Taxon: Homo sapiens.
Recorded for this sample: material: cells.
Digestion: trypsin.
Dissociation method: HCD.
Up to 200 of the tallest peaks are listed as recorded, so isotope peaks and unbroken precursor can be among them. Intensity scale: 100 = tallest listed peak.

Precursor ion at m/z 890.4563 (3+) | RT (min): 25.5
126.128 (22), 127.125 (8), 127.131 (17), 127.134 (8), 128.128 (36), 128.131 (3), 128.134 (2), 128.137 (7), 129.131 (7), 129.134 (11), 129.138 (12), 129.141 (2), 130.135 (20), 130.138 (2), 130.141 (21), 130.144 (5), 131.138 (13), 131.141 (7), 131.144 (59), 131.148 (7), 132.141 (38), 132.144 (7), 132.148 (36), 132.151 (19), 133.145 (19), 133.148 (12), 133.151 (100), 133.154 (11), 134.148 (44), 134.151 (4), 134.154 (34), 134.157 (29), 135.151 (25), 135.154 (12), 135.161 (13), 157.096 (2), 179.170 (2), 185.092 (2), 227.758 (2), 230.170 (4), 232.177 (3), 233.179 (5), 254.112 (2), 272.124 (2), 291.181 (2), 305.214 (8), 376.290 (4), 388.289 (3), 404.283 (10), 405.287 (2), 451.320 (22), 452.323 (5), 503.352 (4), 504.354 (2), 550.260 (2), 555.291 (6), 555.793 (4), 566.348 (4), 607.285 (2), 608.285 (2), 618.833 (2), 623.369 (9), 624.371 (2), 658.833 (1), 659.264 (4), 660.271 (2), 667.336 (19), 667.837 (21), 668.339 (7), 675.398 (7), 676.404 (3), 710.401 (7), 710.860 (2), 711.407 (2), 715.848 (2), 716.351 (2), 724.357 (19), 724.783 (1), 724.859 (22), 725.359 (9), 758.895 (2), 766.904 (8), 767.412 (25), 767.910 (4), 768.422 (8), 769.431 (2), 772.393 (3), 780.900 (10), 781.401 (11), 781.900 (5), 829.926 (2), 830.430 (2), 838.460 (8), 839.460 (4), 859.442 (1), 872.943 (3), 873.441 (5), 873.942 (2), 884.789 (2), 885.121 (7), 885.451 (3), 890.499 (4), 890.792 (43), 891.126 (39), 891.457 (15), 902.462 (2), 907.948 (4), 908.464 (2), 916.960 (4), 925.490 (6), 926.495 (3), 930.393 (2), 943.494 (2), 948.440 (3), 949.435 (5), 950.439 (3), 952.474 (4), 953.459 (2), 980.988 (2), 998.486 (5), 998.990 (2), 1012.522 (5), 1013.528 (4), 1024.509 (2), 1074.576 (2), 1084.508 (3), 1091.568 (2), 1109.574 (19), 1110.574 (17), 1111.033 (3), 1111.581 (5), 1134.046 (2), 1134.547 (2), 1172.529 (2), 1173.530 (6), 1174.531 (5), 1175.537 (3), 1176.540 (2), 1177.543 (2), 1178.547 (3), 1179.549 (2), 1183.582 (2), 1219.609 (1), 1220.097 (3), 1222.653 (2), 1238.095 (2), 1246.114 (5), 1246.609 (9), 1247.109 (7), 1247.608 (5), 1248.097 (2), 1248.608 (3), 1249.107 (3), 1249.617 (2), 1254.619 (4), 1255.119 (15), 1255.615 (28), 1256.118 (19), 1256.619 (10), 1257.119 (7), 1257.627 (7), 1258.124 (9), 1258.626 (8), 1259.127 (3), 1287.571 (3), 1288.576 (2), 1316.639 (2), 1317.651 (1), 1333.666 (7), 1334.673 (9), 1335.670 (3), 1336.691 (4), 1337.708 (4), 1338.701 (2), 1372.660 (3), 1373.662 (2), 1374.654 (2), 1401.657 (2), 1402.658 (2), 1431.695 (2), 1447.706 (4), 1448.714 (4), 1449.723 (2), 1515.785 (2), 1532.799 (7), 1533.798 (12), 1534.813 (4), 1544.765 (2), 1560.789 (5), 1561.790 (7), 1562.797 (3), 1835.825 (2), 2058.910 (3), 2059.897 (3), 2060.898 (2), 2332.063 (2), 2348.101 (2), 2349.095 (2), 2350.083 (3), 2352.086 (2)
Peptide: [TMTpro]-VVGDRENGSDNLPSSAGSGDK[TMTpro]
Certainty: 99%
Next best: -
Modified residues: a TMTpro tag on the N-terminus and a TMTpro tag on K21
Molecular formula: C97[13C]14H183N29[15N]4O42
Monoisotopic mass: 2668.3549 Da
Precursor mass error: -2.9 ppm
Explained intensity: 71%
Measured neutral mass: 2668.347 Da
Residues whose order the peaks leave open: G3-D4, R5-N7, G8-D10
Fragment assignments: reporter 126.128, reporter 127.125, reporter 127.131, reporter 127.134, reporter 128.128, reporter 128.131, reporter 128.134, reporter 128.137, reporter 129.131, reporter 129.134, reporter 129.138, reporter 129.141, reporter 130.135, reporter 130.138, reporter 130.141, reporter 130.144, reporter 131.138, reporter 131.141, reporter 131.144, reporter 131.148, reporter 132.141, reporter 132.144, reporter 132.148, reporter 132.151, reporter 133.145, reporter 133.148, reporter 133.151, reporter 133.154, reporter 134.148, reporter 134.151, reporter 134.154, reporter 134.157, reporter 135.151, reporter 135.154, reporter 135.161, internal-VG 157.096, internal-PS 185.092, internal-VGD 272.124, intact tag 305.214, a1 376.290, b1 404.283, b1 isotope 405.287, y1 451.320, y1 isotope 452.323, b2 503.352, b2 isotope 504.354, y9^2+ 555.291, y9^2+ isotope 555.793, y2 566.348, y3 623.369, y3 isotope 624.371, b10^2+ 667.336, b10^2+ isotope 667.837, b10^2+ 2nd isotope 668.339, b4 675.398, b4 isotope 676.404, y4 710.401, y4 isotope 711.407, b11-NH3^2+ 715.848, b11-NH3^2+ isotope 716.351, b11^2+ 724.357, b11^2+ isotope 724.859, b11^2+ 2nd isotope 725.359, y5 767.412, y5 isotope 768.422, y5 2nd isotope 769.431, b12-NH3^2+ 772.393, b12^2+ 780.900, b12^2+ isotope 781.401, b12^2+ 2nd isotope 781.900, y6 838.460, y6 isotope 839.460, b14^2+ 872.943, b14^2+ isotope 873.441, b14^2+ 2nd isotope 873.942, parent-NH3^3+ 884.789, b15-NH3^2+ 907.948, y7-NH3 908.464, y7 925.490, y7 isotope 926.495, y8 1012.522, y8 isotope 1013.528, b7 1074.576, y9-H2O 1091.568, y9 1109.574, y9 isotope 1110.574, y9 2nd isotope 1111.581, y10 1222.653, b10-NH3 1316.639, b10-NH3 isotope 1317.651, b10 1333.666, b10 isotope 1334.673, b10 2nd isotope 1335.670, y11 1336.691, b11 1447.706, b11 isotope 1448.714, b11 2nd isotope 1449.723, a12 1532.799, a12 isotope 1533.798, a12 2nd isotope 1534.813, b12 1560.789, b12 isotope 1561.790, b12 2nd isotope 1562.797